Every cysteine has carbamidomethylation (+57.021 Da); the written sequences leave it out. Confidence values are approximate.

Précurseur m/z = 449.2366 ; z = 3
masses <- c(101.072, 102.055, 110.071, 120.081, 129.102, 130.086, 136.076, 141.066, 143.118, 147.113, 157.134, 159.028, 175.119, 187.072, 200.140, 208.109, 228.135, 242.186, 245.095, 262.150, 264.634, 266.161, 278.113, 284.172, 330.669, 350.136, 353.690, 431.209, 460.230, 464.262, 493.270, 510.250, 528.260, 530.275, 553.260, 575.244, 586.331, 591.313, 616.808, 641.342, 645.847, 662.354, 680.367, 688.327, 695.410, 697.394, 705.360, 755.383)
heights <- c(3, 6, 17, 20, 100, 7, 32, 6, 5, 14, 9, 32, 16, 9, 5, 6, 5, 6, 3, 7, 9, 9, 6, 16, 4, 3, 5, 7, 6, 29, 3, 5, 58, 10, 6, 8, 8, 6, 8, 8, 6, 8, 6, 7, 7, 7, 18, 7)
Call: LKADYNLPM[Oxidation]HK (0.99)
Molecular formula: C60H96N16O17S
Error: +1.5 ppm
Backbone bonds with an ion: 8 of 10
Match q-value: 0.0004
Observed mass: 1344.688 Da
Order not fixed by the main ion series: A3-Y5
Matched peaks: 147.113 y1; 284.172 y2; 431.209 y3; 528.260 y4; 264.634 y4^2; 641.342 y5; 755.383 y6; 616.808 y10^2; 242.186 b2; 591.313 b5; 705.360 b6; 129.102 y1-18; 130.086 y1-17; 266.161 y2-18; 464.262 y4-64; 510.250 y4-18; 688.327 b6-17; 350.136 ADY internal; 110.071 Imm-H; 136.076 Imm-Y

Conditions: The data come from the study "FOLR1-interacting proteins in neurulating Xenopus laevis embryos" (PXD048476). Sample: Xenopus laevis. The study asks how folate receptor 1 (FOLR1) acts during neural tube formation beyond its role in folate transport. FOLR1 was immunoprecipitated from lysates of neurulating Xenopus laevis embryos, and the co-precipitated proteins were identified by LC-MS/MS. Control immunoprecipitations used anti-GFP antibody or normal rabbit IgG. The proteins underwent trypsin digestion. Acquisition instrument: Q Exactive.